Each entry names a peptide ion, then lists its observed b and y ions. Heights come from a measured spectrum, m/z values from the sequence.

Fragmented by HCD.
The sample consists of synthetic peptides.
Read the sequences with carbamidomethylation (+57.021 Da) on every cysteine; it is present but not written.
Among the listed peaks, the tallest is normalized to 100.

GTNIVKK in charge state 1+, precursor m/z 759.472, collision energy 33
147.1128/13 [y1];
159.0764/2 [b2];
273.1194/86 [b3];
275.2078/57 [y2];
374.2762/31 [y3];
386.2034/100 [b4];
485.2718/26 [b5];
487.3603/8 [y4];
601.4032/4 [y5]

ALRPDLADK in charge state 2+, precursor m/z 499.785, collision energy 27
147.1128/81 [y1];
185.1284/9 [b2];
262.1397/64 [y2];
333.1768/17 [y3];
333.7003/3 [b6^2];
341.2296/24 [b3];
369.2189/6 [b7^2];
407.7245/3 [y7^2];
426.7323/4 [b8^2];
446.2609/58 [y4];
464.2665/3 [y8^2];
553.3093/93 [b5];
658.3406/20 [y6];
666.3933/35 [b6];
737.4304/64 [b7];
814.4418/3 [y7];
852.4574/100 [b8]

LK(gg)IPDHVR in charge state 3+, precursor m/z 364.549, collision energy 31
175.1190/11 [y1];
206.1268/10 [y3^2];
263.6403/1 [y4^2];
274.1874/12 [y2];
312.1666/40 [y5^2];
356.2292/5 [b2];
368.7086/8 [y6^2];
411.2463/38 [y3];
469.3133/3 [b3];
526.2732/16 [y4];
623.3260/100 [y5];
736.4100/10 [y6]

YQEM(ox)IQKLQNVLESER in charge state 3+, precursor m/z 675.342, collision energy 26
175.1190/9 [y1];
292.1292/44 [b2];
391.1936/12 [y3];
421.1718/7 [b3];
520.2361/18 [y4];
589.7974/13 [b9^2];
608.3383/12 [y10^2];
633.3203/57 [y5];
646.8188/10 [b10^2];
672.3675/12 [y11^2];
681.2913/4 [b5];
696.3530/11 [b11^2];
728.9095/13 [y12^2];
732.3887/16 [y6];
752.8951/4 [b12^2];
802.4272/21 [y13^2];
809.3498/9 [b6];
846.4316/29 [y7];
866.9485/100 [y14^2];
930.9778/9 [y15^2];
937.4448/4 [b7];
974.4902/14 [y8];
1087.5742/13 [y9]

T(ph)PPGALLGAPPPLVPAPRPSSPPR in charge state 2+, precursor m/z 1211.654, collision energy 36
175.1190/2 [y1];
369.2245/5 [y3];
640.3413/2 [y6];
734.4252/2 [y14^2];
782.9515/20 [y15^2];
846.9808/2 [y17^2];
903.5229/2 [y18^2];
960.0649/2 [y19^2];
1024.0942/3 [y21^2];
1061.5851/4 [y10];
1072.6206/9 [y22^2];
1121.1470/100 [y23^2];
1467.8430/2 [y14];
1564.8959/9 [y15];
1692.9543/2 [y17]

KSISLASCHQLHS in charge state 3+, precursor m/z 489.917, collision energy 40
106.0499/28 [y1];
216.1343/18 [b2];
243.1088/100 [y2];
311.1588/10 [y5^2];
329.2183/10 [b3];
356.1928/23 [y3];
391.1741/13 [y6^2];
416.2504/15 [b4];
434.6902/23 [y7^2];
470.2087/36 [y8^2];
484.2514/28 [y4];
492.7502/18 [b9^2];
526.7507/26 [y9^2];
529.3344/26 [b5];
556.7795/23 [b10^2];
570.2667/33 [y10^2];
600.3715/13 [b6];
621.3104/49 [y5];
626.8088/10 [y11^2];
781.3410/31 [y6];
847.4342/5 [b8];
868.3730/51 [y7];
939.4101/69 [y8];
1052.4941/21 [y9];
1139.5262/31 [y10]

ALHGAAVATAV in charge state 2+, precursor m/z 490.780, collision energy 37
118.0863/47 [y1];
185.1284/1 [b2];
189.1234/53 [y2];
290.1711/3 [y3];
310.6794/3 [b7^2];
322.1874/31 [b3];
346.1979/1 [b8^2];
361.2082/2 [y4];
379.2088/20 [b4];
396.7218/2 [b9^2];
432.2403/1 [b10^2];
450.2459/45 [b5];
521.2831/100 [b6];
602.3508/6 [y7];
620.3515/81 [b7];
691.3886/37 [b8];
792.4363/8 [b9]

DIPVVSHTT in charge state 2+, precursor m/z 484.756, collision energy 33
120.0655/29 [y1];
221.1132/10 [y2];
229.1183/20 [b2];
358.1721/14 [y3];
370.7005/100 [y7^2];
445.2041/14 [y4];
544.2725/44 [y5];
643.3409/25 [y6];
740.3937/34 [y7]

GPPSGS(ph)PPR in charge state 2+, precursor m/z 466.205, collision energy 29
155.0815/49 [b2];
175.1190/3 [y1];
252.1343/3 [b3];
272.1717/1 [y2];
339.1663/2 [b4];
369.2245/45 [y3];
389.1682/9 [y7^2];
437.6946/13 [y8^2];
593.2443/4 [y5];
777.3291/100 [y7]